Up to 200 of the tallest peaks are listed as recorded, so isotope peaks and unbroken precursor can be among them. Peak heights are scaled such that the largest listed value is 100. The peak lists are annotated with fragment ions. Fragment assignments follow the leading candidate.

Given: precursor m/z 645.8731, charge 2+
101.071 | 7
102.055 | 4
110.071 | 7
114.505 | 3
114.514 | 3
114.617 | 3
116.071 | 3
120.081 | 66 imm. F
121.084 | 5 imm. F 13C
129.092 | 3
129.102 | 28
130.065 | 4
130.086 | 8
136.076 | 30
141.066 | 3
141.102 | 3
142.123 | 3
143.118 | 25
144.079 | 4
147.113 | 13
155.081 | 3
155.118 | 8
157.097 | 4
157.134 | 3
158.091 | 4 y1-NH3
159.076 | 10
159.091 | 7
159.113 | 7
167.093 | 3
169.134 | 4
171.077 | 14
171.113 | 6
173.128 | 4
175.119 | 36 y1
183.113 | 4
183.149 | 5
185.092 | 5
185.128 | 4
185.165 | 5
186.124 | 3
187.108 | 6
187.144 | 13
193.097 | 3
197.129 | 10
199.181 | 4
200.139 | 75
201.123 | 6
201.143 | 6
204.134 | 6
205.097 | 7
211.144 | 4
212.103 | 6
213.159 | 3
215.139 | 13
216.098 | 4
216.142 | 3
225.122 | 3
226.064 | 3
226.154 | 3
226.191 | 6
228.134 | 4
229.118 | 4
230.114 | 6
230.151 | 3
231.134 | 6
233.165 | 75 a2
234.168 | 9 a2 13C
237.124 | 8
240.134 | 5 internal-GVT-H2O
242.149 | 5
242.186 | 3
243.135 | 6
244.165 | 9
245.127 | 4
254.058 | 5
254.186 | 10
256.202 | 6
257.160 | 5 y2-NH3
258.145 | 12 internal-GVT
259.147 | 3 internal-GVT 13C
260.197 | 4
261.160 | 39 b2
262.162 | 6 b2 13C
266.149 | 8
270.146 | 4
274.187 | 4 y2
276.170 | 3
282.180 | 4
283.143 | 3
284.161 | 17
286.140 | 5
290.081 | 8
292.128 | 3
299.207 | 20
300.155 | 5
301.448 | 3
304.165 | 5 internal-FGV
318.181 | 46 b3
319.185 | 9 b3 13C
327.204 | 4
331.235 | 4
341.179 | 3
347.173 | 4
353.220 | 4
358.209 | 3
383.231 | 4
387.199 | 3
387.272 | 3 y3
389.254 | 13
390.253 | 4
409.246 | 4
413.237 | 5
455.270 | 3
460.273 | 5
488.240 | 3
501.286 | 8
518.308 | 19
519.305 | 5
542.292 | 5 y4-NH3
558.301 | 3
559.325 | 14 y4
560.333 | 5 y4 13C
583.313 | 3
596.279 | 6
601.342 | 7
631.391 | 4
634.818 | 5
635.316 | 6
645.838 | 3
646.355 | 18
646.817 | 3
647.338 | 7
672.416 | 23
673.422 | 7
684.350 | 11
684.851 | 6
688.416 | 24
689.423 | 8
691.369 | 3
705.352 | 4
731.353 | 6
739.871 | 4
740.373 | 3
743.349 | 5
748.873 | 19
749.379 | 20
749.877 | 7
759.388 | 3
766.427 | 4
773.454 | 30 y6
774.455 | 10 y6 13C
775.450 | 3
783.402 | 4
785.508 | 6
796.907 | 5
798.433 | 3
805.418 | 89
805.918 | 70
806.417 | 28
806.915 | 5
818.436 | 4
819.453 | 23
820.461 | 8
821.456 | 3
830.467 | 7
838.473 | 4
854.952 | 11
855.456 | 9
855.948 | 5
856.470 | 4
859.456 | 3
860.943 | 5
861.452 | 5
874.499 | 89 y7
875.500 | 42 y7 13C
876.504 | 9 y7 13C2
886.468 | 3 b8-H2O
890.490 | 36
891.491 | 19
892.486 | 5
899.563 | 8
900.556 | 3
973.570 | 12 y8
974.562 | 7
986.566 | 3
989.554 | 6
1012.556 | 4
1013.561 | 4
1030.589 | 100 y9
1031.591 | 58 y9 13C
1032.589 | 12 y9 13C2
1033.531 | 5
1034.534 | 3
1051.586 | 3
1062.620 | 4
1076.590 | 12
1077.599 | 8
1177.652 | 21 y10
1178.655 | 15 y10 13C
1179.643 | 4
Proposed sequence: IFGVTTLD(+57.02)IVR
Conf.: moderate, 70%
Not ruled out: anything else (very low, 30%)

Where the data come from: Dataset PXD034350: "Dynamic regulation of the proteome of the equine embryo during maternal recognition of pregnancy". Sample: Equus caballus. Embryo samples concentrated on 10K Amicon filters, short SDS-PAGE, in-gel reduction, alkylation, LysC and trypsin digestion; nano-LC on a 50 cm C18 EasySpray column coupled to a Q Exactive HF-X, data-dependent acquisition, MaxQuant analysis. Sample details: material: embryo (conceptus). Enzyme used for proteolysis: trypsin. The technique used to fragment the peptides was HCD.